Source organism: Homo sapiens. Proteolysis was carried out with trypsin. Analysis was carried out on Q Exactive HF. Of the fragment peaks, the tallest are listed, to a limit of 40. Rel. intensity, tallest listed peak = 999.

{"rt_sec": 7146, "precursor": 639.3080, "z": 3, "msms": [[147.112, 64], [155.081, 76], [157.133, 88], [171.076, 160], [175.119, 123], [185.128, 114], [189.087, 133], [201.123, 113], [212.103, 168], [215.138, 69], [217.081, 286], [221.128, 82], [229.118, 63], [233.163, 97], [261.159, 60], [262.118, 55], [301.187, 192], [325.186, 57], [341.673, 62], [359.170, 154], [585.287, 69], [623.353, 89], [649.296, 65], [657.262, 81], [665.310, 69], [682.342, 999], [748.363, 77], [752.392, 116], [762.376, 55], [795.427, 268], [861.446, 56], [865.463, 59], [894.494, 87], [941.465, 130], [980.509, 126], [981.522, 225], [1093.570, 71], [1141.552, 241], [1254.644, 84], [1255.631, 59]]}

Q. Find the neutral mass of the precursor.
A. M = (m/z − 1.00728) × 3 = 1914.902 Da.

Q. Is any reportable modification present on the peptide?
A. Yes. On the peptide: carbamidomethylation on C8.

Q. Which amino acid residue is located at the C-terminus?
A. R, that is, arginine.

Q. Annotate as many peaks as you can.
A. 175.119: y1; 585.287: y4; 682.342: y5; 341.673: y5 2+; 795.427: y6; 894.494: y7; 981.522: y8; 1141.552: y9; 1254.644: y10; 217.081: b2; 665.310: y5-NH3; 189.087: a2; 212.103: internal PN; 233.163: internal FL-CO; 261.159: internal FL; 262.118: internal NF; 359.170: internal PNF

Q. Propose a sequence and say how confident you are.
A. {"TDSPNFLC(cam)SVLPSHWR": 0.99}

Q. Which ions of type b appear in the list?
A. b2.

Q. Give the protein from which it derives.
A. Runt-related transcription factor 2 (RUNX2, Q13950), residues 116 to 131 (not unique: other genes encoding it, 1).

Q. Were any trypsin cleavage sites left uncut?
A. Missed cleavages: none.

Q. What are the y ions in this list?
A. y1, y4, y5, y6, y7, y8, y9 and y10.